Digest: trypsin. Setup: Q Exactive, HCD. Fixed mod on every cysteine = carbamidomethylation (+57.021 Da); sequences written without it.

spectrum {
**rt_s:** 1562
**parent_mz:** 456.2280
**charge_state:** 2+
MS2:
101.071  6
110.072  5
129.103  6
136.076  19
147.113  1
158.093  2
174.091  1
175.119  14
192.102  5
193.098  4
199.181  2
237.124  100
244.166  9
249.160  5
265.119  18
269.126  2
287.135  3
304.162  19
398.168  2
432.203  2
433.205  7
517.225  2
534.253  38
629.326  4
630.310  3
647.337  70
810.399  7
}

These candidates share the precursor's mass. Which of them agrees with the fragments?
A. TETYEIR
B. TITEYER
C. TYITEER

C. b and y ions matched: 2 for A, 3 for B and 7 for C.

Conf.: 0.99
Interpreted peaks:
- y(1), 175.119
- y(2), 304.162
- y(3), 433.205
- y(4), 534.253
- y(5), 647.337
- y(6), 810.399
- b(2), 265.119
- y(1)-NH3, 158.093
- y(2)-NH3, 287.135
- y(4)-NH3, 517.225
- y(5)-H2O, 629.326
- y(5)-NH3, 630.310
- a(2), 237.124
- Imm-Y, 136.076